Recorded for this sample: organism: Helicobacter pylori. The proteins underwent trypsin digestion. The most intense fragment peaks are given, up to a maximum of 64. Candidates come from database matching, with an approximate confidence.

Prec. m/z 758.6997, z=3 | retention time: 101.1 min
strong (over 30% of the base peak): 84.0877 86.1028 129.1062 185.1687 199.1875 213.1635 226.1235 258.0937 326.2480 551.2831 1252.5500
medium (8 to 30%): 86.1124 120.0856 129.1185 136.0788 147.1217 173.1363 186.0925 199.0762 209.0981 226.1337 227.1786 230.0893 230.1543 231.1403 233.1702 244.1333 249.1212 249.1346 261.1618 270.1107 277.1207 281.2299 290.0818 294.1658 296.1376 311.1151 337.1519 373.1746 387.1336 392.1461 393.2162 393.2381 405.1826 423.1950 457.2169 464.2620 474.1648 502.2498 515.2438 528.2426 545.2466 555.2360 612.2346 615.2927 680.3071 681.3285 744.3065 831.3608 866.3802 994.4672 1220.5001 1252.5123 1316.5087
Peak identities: 185.1687 [a2]; 213.1635 [b2]; 1252.5500 [y11-CH4SO]; 129.1062 [y1-H2O]; 326.2480 [b3]; 551.2831 [y5-CH4SO]; 387.1336 [PC[+57.0215]E internal]; 457.2169 [y3]; 393.2162 [y3-CH4SO]; 392.1461 [FED internal]; 1316.5087 [y11]; 474.1648 [PC[+57.0215]ES internal]; 277.1207 [y2-NH3]; 615.2927 [y5]; 230.1543 [y2-CH4SO]; 744.3065 [y6]; 528.2426 [y4]; 136.0788 [Y immonium]; 373.1746 [EDK internal]; 464.2620 [y4-CH4SO]
Putative peptide: LVILFEDKPC[+57.0215]ESVESAYM[+15.9949]K (confidence 0.90)
Formula: C101H160N22O33S2
Matched intensity: 43%
Bond coverage: 7 of 18
Neutral mass: 2273.077 Da
Residues whose order the peaks leave open: L1-V2, L4-K8, P9-V13, Y17-K19